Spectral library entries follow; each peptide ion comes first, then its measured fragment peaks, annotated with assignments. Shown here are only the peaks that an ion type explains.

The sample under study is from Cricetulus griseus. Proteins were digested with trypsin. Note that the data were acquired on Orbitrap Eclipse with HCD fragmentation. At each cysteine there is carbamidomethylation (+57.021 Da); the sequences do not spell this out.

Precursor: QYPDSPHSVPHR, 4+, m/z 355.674
* 175.119/86 = y1
* 205.119/25 = y3++
* 264.135/25 = a2
* 274.119/25 = b2-H2O
* 277.154/19 = y7+++
* 282.894/51 = y10++++
* 283.145/27 = y10++++ M+1
* 306.160/18 = y8+++
* 312.179/26 = y2
* 351.172/44 = prec-H2O++++
* 351.420/27 = prec-NH3++++
* 366.698/43 = y6++
* 376.854/35 = y10+++
* 409.230/100 = y3
* 415.223/38 = y7++
* 516.254/34 = y9++
* 595.330/57 = y5
Reliability: 99%

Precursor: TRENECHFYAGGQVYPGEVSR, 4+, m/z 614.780
* 175.118/3 = y1
* 284.125/3 = PGE internal
* 322.671/32 = y6++
* 361.219/3 = y3
* 404.203/4 = y7++
* 464.191/5 = b7++
* 490.262/3 = y4
* 537.723/9 = b8++
* 547.282/14 = y5
* 619.256/14 = b9++
* 626.321/2 = y6-H2O
* 627.306/2 = y6-NH3
* 644.334/100 = y6
* 654.773/13 = b10++
* 683.285/10 = b11++
* 711.794/16 = b12++
* 775.824/75 = b13++
* 790.322/2 = b6
* 807.393/11 = y7
* 816.857/2 = b14-NH3++
* 825.358/18 = b14++
* 906.469/2 = y8
* 906.883/2 = b15++
* 927.369/5 = b7
* 1074.446/4 = b8
* 1237.490/2 = b9
Reliability: 99%